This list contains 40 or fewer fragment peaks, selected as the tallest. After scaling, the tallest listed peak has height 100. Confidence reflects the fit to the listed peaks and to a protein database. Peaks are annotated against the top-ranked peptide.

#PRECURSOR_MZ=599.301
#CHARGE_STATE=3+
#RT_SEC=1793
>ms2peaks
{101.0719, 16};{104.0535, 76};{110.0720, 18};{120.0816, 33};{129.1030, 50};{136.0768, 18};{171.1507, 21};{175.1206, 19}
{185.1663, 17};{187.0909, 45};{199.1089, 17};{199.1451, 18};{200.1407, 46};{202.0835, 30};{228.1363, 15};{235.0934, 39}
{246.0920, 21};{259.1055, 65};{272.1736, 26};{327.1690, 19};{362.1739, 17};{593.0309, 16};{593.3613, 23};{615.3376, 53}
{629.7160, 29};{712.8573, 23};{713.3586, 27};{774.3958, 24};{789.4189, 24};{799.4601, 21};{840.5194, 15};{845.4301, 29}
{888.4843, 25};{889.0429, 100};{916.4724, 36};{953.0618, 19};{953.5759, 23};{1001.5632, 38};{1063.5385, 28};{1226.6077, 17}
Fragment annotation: 175.12 [y1]; 774.40 [y6]; 845.43 [y7]; 916.47 [y8]; 1063.54 [y9]; 1226.61 [y10]; 712.86 [y12²⁺]; 202.08 [b2]; 259.11 [b3]; 362.17 [internal-PTY]; 110.07 [H immonium]; 120.08 [F immonium]; 136.08 [Y immonium]; 713.36 [y12²⁺ 13C]
Matches:
* SNGIPTYFAADIAYHR (prob. 99%)
PTMs: none | Elemental formula: C82H118N22O24 | Calculated mass: 1794.8689 Da | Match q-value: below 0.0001 | Protein: Arginine--tRNA ligase (argS, A0A8S0W6D8) | Protein positions: 313-328 | Species: Acididesulfobacillus acetoxydans | Order taken from the database: S1-N2, P5-T6, D11-H15

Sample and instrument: The sample was sourced from Acididesulfobacillus acetoxydans. Experimental condition: strain: DSM 29876; material: cells; medium: anoxic basal medium with glycerol and yeast extract; time: mid-exponential phase; treatment: nitrate as electron acceptor (20 mM nitrate). The digestion used trypsin. Fragmentation by HCD; spectra measured on Orbitrap Exploris 480.